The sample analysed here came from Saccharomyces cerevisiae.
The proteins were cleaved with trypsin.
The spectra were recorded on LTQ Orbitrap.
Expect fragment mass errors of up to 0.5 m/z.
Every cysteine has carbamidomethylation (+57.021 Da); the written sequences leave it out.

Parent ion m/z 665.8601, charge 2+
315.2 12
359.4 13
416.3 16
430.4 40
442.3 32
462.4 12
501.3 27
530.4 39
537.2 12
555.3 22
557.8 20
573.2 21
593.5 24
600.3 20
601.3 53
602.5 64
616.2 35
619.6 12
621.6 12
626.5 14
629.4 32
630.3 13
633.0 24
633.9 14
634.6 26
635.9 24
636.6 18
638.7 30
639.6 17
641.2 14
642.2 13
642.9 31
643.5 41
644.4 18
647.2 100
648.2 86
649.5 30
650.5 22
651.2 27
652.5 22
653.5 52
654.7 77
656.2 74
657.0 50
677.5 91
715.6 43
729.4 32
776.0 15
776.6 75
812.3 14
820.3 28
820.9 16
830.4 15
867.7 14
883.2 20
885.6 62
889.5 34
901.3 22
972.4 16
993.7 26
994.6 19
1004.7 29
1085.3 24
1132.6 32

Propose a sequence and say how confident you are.
ADCVGLLTAAIAR (near certain, 99%)

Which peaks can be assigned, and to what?
359.4 = y3, 430.4 = y4, 501.3 = y5, 602.5 = y6, 715.6 = y7, 885.6 = y9, 573.2 = y11(2+), 729.4 = b7, 830.4 = b8

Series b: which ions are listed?
b7 and b8.

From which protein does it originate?
AP-1 accessory protein LAA1 (LAA1, P39526), residues 950 to 962.